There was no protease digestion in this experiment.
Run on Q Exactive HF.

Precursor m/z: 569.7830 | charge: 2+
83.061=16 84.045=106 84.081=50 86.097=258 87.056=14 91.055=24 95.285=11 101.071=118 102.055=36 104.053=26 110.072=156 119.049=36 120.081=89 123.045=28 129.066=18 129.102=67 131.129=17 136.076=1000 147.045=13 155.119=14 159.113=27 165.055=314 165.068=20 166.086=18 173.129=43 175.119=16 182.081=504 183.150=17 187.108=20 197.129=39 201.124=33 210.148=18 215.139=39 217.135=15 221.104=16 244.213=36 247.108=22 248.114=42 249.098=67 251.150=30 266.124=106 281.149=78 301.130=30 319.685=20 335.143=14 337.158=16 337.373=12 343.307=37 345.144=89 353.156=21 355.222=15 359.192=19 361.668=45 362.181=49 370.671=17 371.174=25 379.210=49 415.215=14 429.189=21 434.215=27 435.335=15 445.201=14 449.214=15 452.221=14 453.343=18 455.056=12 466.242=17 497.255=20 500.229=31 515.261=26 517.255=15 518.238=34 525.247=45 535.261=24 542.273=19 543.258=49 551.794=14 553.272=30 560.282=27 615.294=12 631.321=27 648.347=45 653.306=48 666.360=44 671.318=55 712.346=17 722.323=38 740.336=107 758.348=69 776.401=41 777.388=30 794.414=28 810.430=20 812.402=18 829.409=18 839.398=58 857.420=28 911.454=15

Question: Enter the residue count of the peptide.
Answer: A total of 9 residues.

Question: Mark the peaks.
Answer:
| m/z | ion |
|---|---|
| 84.045 | imm(Q-NH3) |
| 86.097 | imm(L/I) |
| 101.071 | a1 |
| 110.072 | imm(H) |
| 136.076 | imm(Y) |
| 173.129 | internal LS-CO |
| 182.081 | y1 |
| 201.124 | internal LS |
| 248.114 | b2-H2O |
| 249.098 | b2-NH3 |
| 251.150 | internal HL |
| 266.124 | b2 |
| 345.144 | y2 |
| 362.181 | b3-NH3 |
| 379.210 | b3 |
| 449.214 | b4-NH3 |
| 466.242 | b4 |
| 535.261 | b5-H2O |
| 553.272 | b5 |
| 648.347 | b6-H2O |
| 666.360 | b6 |
| 776.401 | b7-H2O |
| 777.388 | b7-NH3 |
| 794.414 | b7 |

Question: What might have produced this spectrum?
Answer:
1. QHLSSLQYY - 90%

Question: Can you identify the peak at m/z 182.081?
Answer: Peak m/z 182.081 -> y1: the last residue (Y), charge 1+.

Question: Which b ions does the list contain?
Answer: b2, b3, b4, b5, b6 and b7.

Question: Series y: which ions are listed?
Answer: y1 and y2.